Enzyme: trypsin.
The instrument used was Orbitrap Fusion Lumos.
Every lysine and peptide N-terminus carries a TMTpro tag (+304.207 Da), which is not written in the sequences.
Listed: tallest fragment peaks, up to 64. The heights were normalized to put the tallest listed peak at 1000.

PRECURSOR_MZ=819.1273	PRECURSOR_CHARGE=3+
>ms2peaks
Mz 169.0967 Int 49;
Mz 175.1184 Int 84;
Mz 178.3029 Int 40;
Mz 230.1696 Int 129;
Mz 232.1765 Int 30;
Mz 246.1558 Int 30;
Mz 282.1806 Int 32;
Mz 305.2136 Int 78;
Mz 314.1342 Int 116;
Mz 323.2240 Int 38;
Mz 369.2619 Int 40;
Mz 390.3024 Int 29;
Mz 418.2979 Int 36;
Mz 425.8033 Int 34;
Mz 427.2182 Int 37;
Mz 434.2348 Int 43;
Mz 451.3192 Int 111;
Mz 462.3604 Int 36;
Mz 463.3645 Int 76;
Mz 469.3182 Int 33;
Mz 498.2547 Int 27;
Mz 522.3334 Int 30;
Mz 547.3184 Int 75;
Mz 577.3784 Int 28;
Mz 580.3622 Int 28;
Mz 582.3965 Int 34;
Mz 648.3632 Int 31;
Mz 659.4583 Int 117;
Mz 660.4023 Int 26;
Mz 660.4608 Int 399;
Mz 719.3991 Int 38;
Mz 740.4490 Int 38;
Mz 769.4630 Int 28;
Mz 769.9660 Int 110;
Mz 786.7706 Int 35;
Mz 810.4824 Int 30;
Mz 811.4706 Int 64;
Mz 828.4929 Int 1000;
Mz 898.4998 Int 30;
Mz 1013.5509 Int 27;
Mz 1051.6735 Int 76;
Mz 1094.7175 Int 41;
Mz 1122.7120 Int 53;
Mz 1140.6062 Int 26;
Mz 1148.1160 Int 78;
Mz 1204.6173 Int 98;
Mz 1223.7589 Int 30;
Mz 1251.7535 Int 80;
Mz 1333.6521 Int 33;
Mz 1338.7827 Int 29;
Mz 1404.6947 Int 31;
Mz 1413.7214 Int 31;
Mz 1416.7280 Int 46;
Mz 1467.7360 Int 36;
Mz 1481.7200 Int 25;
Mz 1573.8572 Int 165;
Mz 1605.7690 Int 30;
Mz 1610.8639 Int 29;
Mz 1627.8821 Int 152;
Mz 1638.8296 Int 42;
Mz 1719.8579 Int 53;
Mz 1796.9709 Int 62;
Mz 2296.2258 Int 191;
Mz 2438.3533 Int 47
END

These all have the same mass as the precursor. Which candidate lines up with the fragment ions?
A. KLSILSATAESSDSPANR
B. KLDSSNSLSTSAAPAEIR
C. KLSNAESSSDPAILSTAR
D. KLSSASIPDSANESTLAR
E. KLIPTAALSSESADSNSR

Answer: C (KLSNAESSSDPAILSTAR).

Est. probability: 99%
Ions assigned: {"y8+": 828.4929, "b10+": 1627.8821, "y12+": 1204.6173, "y1+": 175.1184, "b6+": 1251.7535, "cleaved tag": 305.2136, "b4+": 1051.6735, "y5+": 547.3184, "y8-NH3+": 811.4706, "b5+": 1122.7120, "int. PA": 169.0967, "y4+": 434.2348, "a5+": 1094.7175, "b1++": 369.2619, "b2++": 425.8033, "y13+": 1333.6521, "b3++": 469.3182, "int. PAI": 282.1806, "y14+": 1404.6947, "y2+": 246.1558, "y8-H2O+": 810.4824, "a6+": 1223.7589, "y16+": 1605.7690, "b7+": 1338.7827, "y6+": 660.4023}